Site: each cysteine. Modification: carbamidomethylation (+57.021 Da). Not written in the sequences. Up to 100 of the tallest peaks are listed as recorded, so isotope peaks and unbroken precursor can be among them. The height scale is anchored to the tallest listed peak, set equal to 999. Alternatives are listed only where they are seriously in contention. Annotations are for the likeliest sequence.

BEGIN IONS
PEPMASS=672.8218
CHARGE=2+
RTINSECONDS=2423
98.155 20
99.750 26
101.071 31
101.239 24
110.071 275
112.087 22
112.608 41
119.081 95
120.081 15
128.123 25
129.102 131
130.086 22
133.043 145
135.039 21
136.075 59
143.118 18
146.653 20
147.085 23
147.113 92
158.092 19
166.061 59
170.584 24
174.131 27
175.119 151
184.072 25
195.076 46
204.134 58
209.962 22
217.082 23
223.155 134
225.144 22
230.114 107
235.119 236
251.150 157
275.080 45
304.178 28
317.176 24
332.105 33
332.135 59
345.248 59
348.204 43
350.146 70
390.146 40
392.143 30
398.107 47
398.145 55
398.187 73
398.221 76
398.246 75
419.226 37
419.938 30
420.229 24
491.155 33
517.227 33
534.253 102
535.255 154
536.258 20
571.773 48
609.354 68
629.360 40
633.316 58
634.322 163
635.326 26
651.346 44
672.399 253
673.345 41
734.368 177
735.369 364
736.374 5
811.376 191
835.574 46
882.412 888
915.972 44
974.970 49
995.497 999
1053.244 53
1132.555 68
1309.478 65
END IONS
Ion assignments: 175.119 y1, 651.346 y5, 811.376 y6, 882.412 y7, 995.497 y8, 1132.555 y9, 350.146 b3, 158.092 y1-17, 634.322 y5-17, 195.076 b2-18, 332.135 b3-18, 223.155 internal-HL-28, 235.119 internal-PH, 251.150 internal-HL, 348.204 internal-PHL, 110.071 imm(H), 112.087 imm(R-17), 133.043 imm(C(cam)), 136.075 imm(Y), 635.326 y5-17 isotope
Ranked matches:
- DPHLACIAYER - 0.99
Modifications: only the fixed ones
Elemental formula: C58H89N17O18S
Mass error: -0.1 ppm
Share of listed intensity explained: 53%
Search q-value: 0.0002
Taxon: Schistosoma mansoni
Measured neutral mass: 1343.629 Da

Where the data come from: Sample origin: Schistosoma mansoni. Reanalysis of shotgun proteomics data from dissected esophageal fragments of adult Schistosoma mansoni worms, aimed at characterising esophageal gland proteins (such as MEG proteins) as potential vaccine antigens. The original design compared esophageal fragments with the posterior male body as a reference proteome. Conditions of this sample: material: esophageal fragment of adult worm; time: adult, 45 days after mouse infection. Proteolysis was carried out with trypsin. For these measurements the instrument was Q Exactive HF.